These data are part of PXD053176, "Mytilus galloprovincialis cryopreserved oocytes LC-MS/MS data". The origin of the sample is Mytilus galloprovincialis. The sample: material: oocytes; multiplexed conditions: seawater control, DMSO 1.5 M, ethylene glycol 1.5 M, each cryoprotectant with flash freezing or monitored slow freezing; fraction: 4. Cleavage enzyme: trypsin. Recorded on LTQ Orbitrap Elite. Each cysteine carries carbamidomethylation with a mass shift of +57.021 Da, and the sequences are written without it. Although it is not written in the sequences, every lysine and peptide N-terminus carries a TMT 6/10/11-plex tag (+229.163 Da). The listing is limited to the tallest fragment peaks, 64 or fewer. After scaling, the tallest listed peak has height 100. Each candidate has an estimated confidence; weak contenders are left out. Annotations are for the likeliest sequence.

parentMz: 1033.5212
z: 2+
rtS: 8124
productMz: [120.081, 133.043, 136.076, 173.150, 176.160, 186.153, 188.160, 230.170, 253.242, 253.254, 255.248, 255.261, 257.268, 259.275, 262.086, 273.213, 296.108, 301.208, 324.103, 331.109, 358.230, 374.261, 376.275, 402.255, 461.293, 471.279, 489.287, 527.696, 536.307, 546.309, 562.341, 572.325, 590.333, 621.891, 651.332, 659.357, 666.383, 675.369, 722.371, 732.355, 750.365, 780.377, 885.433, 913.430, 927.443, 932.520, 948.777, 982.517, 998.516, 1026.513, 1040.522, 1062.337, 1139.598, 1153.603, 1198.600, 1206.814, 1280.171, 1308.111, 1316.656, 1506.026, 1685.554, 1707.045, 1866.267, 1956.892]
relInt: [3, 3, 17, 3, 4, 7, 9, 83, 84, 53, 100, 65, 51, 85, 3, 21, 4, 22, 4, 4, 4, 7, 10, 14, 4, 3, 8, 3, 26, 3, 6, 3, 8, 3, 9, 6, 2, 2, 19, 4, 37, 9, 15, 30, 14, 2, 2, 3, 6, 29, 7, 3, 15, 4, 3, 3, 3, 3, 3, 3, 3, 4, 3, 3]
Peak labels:
376.275: y1 +K
536.307: y2 +C
651.332: y3 +D
780.377: y4 +E
927.443: y5 +F
1040.522: y6 +I
1153.603: y7 +L
301.208: b1 +A
402.255: b2 +T
489.287: b3 +S
590.333: b4 +T
750.365: b5 +C
913.430: b6 +Y
1026.513: b7 +L
1139.598: b8 +I
471.279: b3-H2O
572.325: b4-H2O
732.355: b5-H2O
273.213: a1
374.261: a2
461.293: a3
562.341: a4
722.371: a5
885.433: a6
998.516: a7
120.081: Imm-F
133.043: Imm-C(cam)
136.076: Imm-Y
230.170: tag ion
Hits: {"ATSTCYLIFEDCK": "99%"}
Monoisotopic mass: 2065.0266 Da
Explained intensity: 45%
Backbone bonds with an ion: 12 of 12
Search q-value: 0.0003
Order taken from the database: none